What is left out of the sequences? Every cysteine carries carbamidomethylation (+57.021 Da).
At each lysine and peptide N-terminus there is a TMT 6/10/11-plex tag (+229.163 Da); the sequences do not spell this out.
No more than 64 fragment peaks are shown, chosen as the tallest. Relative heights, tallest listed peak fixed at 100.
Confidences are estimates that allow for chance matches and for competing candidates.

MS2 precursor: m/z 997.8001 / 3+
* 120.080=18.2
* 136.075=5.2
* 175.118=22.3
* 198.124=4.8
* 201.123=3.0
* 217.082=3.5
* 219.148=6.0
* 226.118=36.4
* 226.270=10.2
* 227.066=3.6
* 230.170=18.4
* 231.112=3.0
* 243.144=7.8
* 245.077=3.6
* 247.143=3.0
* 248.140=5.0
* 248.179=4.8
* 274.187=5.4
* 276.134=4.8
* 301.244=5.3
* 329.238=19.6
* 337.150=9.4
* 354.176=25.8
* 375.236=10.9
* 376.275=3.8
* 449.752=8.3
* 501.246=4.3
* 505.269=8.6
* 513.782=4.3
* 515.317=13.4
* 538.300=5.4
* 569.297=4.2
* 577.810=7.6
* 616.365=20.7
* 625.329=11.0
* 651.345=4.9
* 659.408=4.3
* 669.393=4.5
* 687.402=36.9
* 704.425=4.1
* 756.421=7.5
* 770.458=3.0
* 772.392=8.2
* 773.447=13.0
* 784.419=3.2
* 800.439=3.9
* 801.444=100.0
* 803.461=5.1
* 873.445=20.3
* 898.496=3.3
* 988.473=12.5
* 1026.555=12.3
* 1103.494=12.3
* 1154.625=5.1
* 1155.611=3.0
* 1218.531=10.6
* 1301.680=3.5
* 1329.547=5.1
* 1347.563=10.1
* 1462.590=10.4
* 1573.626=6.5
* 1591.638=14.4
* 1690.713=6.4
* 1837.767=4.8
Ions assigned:
mz,ion
120.080,immonium F
136.075,immonium Y
175.118,y1
198.124,internal-PQ-28
201.123,internal-TV
217.082,internal-DT
219.148,internal-FV-28
226.118,internal-PQ
227.066,internal-ED-18
230.170,intact tag
245.077,internal-ED
247.143,internal-FV
248.140,internal-QF-28
274.187,y2
276.134,internal-QF
301.244,a1
329.238,b1
354.176,internal-PQQ
375.236,y3
501.246,internal-PQQF
515.317,b2
538.300,y4
616.365,b3
625.329,y5
659.408,a4
669.393,b4-18
687.402,b4
772.392,y6
773.447,a5
784.419,b5-17
801.444,b5
873.445,y7
898.496,b6
988.473,y8
1026.555,b7
1103.494,y9
1218.531,y10
1301.680,b9
1329.547,y11-18
1347.563,y11
1462.590,y12
1573.626,y13-18
1591.638,y13
1690.713,y14
1837.767,y15
Proposed sequence: VWTANPQQFVEDEDDDTFSYTVR
ID confidence: very high
PTMs: only the fixed ones; Precursor error: +0.4 ppm; Matched intensity: 84%; From protein: Importin-9 (IPO9, Q96P70); Location: 377-399; Order taken from the database: none

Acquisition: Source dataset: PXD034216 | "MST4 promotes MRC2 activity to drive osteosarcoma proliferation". Sample organism: Homo sapiens. Sample details: strain: SaOS-2; material: osteosarcoma cells; tmt mix: MST4 overexpression and empty vector control, three replicates each. Digestion was done with trypsin. Measured on Orbitrap Fusion (HCD).